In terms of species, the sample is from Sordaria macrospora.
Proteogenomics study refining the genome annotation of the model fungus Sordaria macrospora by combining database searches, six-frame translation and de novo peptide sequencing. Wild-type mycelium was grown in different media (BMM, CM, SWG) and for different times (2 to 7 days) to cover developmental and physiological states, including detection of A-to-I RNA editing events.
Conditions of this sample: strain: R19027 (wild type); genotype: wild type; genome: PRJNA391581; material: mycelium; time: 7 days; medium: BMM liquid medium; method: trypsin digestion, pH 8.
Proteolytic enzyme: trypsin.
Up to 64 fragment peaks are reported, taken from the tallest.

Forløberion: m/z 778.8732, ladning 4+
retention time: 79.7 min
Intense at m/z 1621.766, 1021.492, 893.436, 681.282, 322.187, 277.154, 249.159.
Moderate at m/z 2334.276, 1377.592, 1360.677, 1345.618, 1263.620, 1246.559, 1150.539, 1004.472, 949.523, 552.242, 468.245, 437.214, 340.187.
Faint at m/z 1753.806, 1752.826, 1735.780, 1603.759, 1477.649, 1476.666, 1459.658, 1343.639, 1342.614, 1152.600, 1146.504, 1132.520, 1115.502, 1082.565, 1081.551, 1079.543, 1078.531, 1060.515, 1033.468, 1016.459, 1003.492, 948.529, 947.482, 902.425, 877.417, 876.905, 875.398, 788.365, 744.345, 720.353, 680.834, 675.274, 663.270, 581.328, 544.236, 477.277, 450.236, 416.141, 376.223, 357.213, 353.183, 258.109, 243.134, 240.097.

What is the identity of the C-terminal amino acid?
Arginine, written R.

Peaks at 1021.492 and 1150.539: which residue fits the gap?
Gap of 129.047 observed, consistent with residue mass 129.043 for glutamate (E).

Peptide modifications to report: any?
No, nothing to report.

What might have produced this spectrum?
IYVTENGTSLKGENDMPLEQIVEDDFR
Chance of being right: 99%
Lower-ranked matches: none close

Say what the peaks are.
y2 (322.187); y3 (437.214); y4 (552.242); y5 (681.282); y7 (893.436); y8 (1021.492); y9 (1150.539); y10 (1263.620); y11 (1360.677); y11++ (680.834); b2 (277.154); b3 (376.223); b4 (477.277); b6 (720.353); b10 (1078.531); b15 (1621.766); b16 (1752.826); b16++ (876.905); y5-H2O (663.270); y8-H2O (1003.492); y8-NH3 (1004.472); y9-H2O (1132.520); y11-NH3 (1343.639); b15-H2O (1603.759); b16-NH3 (1735.780); a2 (249.159); int(EQ-H2O) (240.097); int(LE) (243.134); int(EQ) (258.109); int(PLE) (340.187); int(GEND) (416.141); int(PLEQ) (468.245); int(PLEQI) (581.328); b10 isotope (1079.543)

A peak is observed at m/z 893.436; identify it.
m/z 893.436 is identified as y7, representing the last 7 residues (IVEDDFR), charge 1+.

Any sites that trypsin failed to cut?
1 (after K11).

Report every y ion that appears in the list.
y2, y3, y4, y5, y7, y8, y9, y10 and y11.

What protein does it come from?
beta-glucosidase (SMACR_02293, A0A8S8ZHS7), residues 373 to 399.